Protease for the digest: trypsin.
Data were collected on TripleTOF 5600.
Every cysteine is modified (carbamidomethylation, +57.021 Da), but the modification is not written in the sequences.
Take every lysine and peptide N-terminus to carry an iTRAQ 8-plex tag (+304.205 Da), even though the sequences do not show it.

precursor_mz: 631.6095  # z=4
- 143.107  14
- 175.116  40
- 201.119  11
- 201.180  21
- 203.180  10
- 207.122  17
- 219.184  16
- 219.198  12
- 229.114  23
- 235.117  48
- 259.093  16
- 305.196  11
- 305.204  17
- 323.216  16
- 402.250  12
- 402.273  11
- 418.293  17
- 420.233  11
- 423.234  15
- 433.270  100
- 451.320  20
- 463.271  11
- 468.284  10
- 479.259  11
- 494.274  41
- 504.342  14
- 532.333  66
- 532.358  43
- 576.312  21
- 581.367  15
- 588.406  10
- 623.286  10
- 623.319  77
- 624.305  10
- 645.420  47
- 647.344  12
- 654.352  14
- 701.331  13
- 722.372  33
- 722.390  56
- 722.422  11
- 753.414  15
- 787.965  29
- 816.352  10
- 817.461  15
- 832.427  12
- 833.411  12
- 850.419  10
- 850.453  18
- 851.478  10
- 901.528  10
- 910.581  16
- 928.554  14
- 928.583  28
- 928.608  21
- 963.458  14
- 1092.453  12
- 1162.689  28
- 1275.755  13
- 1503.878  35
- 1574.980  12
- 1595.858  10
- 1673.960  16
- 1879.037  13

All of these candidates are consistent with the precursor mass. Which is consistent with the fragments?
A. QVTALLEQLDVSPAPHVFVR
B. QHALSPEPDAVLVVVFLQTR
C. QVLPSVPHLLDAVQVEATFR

C fits best.

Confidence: 99%
Peak labels:
- y1, 175.116
- y3, 423.234
- y4, 494.274
- y5, 623.319
- y6, 722.390
- y7, 850.453
- y14, 1595.858
- y17, 1879.037
- b1, 433.270
- b2, 532.333
- b3, 645.420
- b6, 928.583
- b8, 1162.689
- b9, 1275.755
- b11, 1503.878
- b12^2, 787.965
- b13, 1673.960
- b14^2, 901.528
- y7-H2O, 832.427
- y7-NH3, 833.411
- b6-H2O, 910.581
- a2, 504.342
- internal PH-CO, 207.122
- internal PH, 235.117
- internal HLLD, 479.259
- internal PHLLD, 576.312